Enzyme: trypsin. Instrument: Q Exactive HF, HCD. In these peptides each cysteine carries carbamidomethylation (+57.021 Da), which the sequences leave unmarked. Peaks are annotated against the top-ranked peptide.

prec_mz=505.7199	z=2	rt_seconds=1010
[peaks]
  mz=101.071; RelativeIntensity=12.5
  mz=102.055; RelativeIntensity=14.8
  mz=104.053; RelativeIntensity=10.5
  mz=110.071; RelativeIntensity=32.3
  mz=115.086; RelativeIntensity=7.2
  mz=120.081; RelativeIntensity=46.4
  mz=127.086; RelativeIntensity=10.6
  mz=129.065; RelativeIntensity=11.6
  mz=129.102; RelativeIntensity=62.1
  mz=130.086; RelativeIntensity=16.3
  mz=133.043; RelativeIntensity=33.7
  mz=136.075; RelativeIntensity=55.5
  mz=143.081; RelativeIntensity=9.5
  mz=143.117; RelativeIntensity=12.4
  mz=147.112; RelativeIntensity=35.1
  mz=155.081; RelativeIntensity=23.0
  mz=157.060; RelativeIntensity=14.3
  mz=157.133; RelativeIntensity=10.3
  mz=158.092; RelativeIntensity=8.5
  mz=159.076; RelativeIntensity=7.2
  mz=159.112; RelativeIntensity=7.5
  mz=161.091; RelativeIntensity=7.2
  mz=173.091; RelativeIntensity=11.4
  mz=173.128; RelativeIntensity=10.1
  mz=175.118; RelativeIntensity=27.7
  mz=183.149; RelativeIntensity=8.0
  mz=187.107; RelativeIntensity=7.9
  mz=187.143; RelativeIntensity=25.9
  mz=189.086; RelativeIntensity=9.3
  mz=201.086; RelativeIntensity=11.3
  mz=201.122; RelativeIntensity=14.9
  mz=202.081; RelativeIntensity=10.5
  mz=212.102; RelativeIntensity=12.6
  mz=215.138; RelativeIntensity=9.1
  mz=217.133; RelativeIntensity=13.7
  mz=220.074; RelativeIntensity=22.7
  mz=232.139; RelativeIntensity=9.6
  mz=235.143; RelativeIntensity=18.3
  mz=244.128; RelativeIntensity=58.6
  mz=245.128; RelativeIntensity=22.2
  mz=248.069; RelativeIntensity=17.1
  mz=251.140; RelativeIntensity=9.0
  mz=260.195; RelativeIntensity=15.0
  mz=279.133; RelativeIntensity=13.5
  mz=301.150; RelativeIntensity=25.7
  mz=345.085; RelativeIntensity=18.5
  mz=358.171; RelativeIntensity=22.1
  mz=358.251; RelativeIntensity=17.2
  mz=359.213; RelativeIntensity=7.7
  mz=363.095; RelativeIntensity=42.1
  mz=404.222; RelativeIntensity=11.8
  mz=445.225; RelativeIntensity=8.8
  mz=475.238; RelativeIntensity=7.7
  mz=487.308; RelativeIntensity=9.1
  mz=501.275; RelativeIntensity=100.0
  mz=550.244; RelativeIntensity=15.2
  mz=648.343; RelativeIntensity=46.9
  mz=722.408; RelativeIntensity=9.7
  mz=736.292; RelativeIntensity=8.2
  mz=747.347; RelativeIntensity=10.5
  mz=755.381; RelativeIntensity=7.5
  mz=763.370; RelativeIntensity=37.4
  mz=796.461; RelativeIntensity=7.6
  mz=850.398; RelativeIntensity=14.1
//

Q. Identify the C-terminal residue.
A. Arginine [R].

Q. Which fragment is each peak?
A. 175.118 -> y1 +R, 404.222 -> y4 +AGT, 501.275 -> y5 +P, 251.140 -> y5++, 648.343 -> y6 +F, 763.370 -> y7 +D, 850.398 -> y8 +S, 248.069 -> b2 +CS, 363.095 -> b3 +D, 158.092 -> y1-NH3, 345.085 -> b3-H2O, 133.043 -> a1, 220.074 -> a2, 120.081 -> Imm-F

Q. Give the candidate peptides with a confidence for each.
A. CSDFPAGTR
Reliability: 99%

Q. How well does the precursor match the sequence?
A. By calculation the m/z is 505.7216, which means an error of -3.4 ppm.

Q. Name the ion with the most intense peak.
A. The peak at m/z 501.275 is assigned to y5, which represents the last 5 residues (PAGTR), charge 1+.